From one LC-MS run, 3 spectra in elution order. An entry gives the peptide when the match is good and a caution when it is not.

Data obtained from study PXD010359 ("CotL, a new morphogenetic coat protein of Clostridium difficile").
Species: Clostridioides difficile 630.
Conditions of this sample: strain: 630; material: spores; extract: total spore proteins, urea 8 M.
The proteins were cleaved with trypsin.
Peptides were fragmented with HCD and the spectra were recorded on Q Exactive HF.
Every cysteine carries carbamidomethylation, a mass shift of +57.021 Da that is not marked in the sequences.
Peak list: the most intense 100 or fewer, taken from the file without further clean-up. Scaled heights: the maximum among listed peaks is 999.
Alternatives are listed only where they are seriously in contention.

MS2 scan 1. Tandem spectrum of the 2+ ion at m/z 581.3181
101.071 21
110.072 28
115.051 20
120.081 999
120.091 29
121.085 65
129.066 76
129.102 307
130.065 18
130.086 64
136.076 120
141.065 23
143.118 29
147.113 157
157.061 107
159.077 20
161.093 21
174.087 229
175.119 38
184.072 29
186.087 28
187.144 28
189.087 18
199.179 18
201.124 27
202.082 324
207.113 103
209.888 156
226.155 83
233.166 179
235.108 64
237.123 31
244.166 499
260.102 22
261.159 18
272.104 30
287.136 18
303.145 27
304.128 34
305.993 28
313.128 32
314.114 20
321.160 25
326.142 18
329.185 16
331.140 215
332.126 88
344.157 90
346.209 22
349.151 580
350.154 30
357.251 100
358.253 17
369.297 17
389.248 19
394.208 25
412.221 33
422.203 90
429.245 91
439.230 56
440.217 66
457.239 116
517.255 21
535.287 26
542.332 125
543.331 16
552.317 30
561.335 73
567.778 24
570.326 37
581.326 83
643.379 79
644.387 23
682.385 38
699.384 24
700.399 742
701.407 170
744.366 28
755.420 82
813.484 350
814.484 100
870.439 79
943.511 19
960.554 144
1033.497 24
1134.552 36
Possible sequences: {"NSFIGTGQLPK": "70%", "NSFLGTGQLPK": "30%"}
These differ only by I and L, which have the same mass.
Ion assignments, taking the likeliest candidate:
* 101.071 = Imm-Q
* 120.081 = Imm-F
* 121.085 = Imm-F 13C
* 129.102 = y_1-H2O
* 130.086 = y_1-NH3
* 141.065 = int(GT-H2O)
* 147.113 = y_1
* 159.077 = int(GT)
* 174.087 = a_2
* 184.072 = b_2-H2O
* 186.087 = int(GQ)
* 202.082 = b_2
* 207.113 = int(SF-CO)
* 226.155 = y_2-H2O
* 233.166 = int(FI-CO)
* 235.108 = int(SF)
* 244.166 = y_2
* 261.159 = int(FI)
* 287.136 = int(TGQ)
* 321.160 = a_3
* 329.185 = int(IGTG)
* 331.140 = b_3-H2O
* 332.126 = b_3-NH3
* 344.157 = int(GTGQ)
* 349.151 = b_3
* 350.154 = b_3 13C
* 357.251 = y_3
* 358.253 = y_3 13C
* 542.332 = y_5
* 543.331 = y_5 13C
* 643.379 = y_6
* 644.387 = y_6 13C
* 682.385 = y_7-H2O
* 700.399 = y_7
* 701.407 = y_7 13C
* 813.484 = y_8
* 814.484 = y_8 13C
* 960.554 = y_9

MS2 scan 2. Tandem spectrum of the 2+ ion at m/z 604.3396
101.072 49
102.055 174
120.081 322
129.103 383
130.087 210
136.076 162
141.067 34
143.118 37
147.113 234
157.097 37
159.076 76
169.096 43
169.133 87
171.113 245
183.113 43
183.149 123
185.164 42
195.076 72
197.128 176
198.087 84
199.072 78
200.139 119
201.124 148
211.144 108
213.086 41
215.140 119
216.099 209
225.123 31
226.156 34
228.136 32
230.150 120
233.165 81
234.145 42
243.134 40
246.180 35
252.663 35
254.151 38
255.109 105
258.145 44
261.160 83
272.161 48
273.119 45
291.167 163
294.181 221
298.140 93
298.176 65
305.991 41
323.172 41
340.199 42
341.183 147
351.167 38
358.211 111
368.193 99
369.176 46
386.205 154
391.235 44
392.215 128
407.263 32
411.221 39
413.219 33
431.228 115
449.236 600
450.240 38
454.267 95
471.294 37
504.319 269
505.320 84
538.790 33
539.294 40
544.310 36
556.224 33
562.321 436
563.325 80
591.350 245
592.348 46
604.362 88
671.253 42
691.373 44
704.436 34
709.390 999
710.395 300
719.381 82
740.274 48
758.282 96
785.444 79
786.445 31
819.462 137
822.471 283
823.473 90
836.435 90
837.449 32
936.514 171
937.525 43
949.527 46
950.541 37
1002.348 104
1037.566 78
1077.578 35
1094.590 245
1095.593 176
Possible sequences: {"IGTNIFIGTGSK": "99%"}
PTMs: none | Molecular formula: C54H90N14O17 | Bond coverage: 11 of 11 | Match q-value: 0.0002 | Species: Clostridioides difficile
Ion assignments:
* 120.081 = Imm-F
* 129.103 = y_1-H2O
* 130.087 = y_1-NH3
* 141.067 = int(GT-H2O)
* 143.118 = a_2
* 147.113 = y_1
* 159.076 = int(GT)
* 171.113 = b_2
* 198.087 = int(TN-H2O)
* 200.139 = int(NI-CO)
* 216.099 = int(TN)
* 228.136 = int(NI)
* 233.165 = int(IF-CO)
* 234.145 = y_2
* 254.151 = b_3-H2O
* 255.109 = int(GTN-H2O)
* 261.160 = int(IF)
* 272.161 = b_3
* 273.119 = int(GTN)
* 291.167 = y_3
* 358.211 = a_4
* 368.193 = b_4-H2O
* 369.176 = b_4-NH3
* 386.205 = b_4
* 392.215 = y_4
* 431.228 = y_5-H2O
* 449.236 = y_5
* 450.240 = y_5 13C
* 538.790 = y_11-H2O(2+)
* 539.294 = y_11-H2O(2+) 13C
* 544.310 = y_6-H2O
* 562.321 = y_6
* 563.325 = y_6 13C
* 691.373 = y_7-H2O
* 709.390 = y_7
* 710.395 = y_7 13C
* 822.471 = y_8
* 823.473 = y_8 13C
* 936.514 = y_9
* 937.525 = y_9 13C
* 1037.566 = y_10
* 1094.590 = y_11
* 1095.593 = y_11 13C

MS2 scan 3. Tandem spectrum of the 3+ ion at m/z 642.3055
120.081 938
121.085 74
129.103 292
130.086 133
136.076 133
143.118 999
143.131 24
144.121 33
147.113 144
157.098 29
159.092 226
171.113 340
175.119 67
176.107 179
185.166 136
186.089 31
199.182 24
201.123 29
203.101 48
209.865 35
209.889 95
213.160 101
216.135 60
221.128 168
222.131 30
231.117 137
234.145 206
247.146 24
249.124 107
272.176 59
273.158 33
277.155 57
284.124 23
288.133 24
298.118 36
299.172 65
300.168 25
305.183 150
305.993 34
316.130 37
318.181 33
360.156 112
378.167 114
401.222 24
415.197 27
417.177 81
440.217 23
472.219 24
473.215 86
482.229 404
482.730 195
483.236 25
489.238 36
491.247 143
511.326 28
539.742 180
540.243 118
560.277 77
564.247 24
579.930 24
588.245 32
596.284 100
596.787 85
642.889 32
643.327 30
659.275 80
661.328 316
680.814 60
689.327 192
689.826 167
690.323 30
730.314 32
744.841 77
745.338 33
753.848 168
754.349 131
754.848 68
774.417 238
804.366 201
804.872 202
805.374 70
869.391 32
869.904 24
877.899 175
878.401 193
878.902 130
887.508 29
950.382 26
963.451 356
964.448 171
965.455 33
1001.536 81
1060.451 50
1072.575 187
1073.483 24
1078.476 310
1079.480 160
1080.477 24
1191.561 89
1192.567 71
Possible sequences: {"AVFTEWLDSRNDGEASK": "99%"}
PTMs: none | Molecular formula: C83H125N23O30 | Bond coverage: 11 of 16 | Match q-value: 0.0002 | Species: Clostridioides difficile
Ion assignments:
* 120.081 = Imm-F
* 121.085 = Imm-F 13C
* 129.103 = y_1-H2O
* 130.086 = y_1-NH3
* 143.118 = a_2
* 144.121 = a_2 13C
* 147.113 = y_1
* 159.092 = Imm-W
* 171.113 = b_2
* 216.135 = y_2-H2O
* 221.128 = int(FT-CO)
* 222.131 = int(FT-CO) 13C
* 234.145 = y_2
* 247.146 = int(VF)
* 249.124 = int(FT)
* 288.133 = int(EW-CO)
* 298.118 = int(EW-H2O)
* 300.168 = b_3-H2O
* 305.183 = y_3
* 316.130 = int(EW)
* 318.181 = b_3
* 360.156 = int(FTE-H2O)
* 378.167 = int(FTE)
* 401.222 = b_4-H2O
* 415.197 = int(WLD)
* 417.177 = int(TEW)
* 482.229 = y_9(2+)
* 482.730 = y_9(2+) 13C
* 483.236 = y_9(2+) 13C2
* 491.247 = y_5
* 539.742 = y_10(2+)
* 540.243 = y_10(2+) 13C
* 564.247 = int(FTEW)
* 596.284 = y_11(2+)
* 596.787 = y_11(2+) 13C
* 680.814 = y_12-NH3(2+)
* 689.327 = y_12(2+)
* 689.826 = y_12(2+) 13C
* 690.323 = y_12(2+) 13C2
* 744.841 = y_13-H2O(2+)
* 745.338 = y_13-H2O(2+) 13C
* 753.848 = y_13(2+)
* 754.349 = y_13(2+) 13C
* 754.848 = y_13(2+) 13C2
* 804.366 = y_14(2+)
* 804.872 = y_14(2+) 13C
* 805.374 = y_14(2+) 13C2
* 869.391 = y_15-NH3(2+)
* 877.899 = y_15(2+)
* 878.401 = y_15(2+) 13C
* 878.902 = y_15(2+) 13C2
* 963.451 = y_9
* 964.448 = y_9 13C
* 965.455 = y_9 13C2
* 1078.476 = y_10
* 1079.480 = y_10 13C
* 1080.477 = y_10 13C2
* 1191.561 = y_11
* 1192.567 = y_11 13C